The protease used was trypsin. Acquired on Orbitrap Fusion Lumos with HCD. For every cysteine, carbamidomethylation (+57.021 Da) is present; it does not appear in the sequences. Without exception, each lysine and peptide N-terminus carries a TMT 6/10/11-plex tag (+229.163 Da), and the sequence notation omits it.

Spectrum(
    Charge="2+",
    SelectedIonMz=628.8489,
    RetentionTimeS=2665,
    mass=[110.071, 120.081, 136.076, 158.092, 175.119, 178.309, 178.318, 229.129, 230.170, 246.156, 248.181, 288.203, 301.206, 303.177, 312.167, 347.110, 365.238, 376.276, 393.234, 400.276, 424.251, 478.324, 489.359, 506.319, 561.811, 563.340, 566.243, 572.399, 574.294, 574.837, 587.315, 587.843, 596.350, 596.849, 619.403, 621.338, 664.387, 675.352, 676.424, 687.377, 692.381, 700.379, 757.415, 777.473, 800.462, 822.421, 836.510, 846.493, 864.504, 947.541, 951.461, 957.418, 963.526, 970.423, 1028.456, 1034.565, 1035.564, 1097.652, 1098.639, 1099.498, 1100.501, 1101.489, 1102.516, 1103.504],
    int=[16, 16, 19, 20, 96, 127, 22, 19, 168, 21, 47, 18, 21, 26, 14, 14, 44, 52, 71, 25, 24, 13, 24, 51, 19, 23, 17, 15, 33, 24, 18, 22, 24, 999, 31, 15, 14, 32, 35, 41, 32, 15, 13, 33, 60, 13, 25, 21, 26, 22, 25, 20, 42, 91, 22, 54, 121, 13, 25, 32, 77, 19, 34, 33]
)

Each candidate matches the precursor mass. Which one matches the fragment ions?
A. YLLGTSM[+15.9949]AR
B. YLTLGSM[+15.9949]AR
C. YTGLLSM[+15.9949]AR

(A)

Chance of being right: 99%
Ion assignments: Y immonium at 136.076, y1-NH3 at 158.092, y1 at 175.119, y2-NH3 at 229.129, tag ion at 230.170, y2 at 246.156, a1 at 365.238, b1 at 393.234, a2 at 478.324, b2 at 506.319, y6-CH4SO at 574.294, parent-CH4SO^2 at 596.849, b3 at 619.403, b4 at 676.424, y7-CH4SO at 687.377, b5 at 777.473, y8-CH4SO at 800.462, a6 at 836.510, b6-H2O at 846.493, b6 at 864.504, b7-CH4SO at 947.541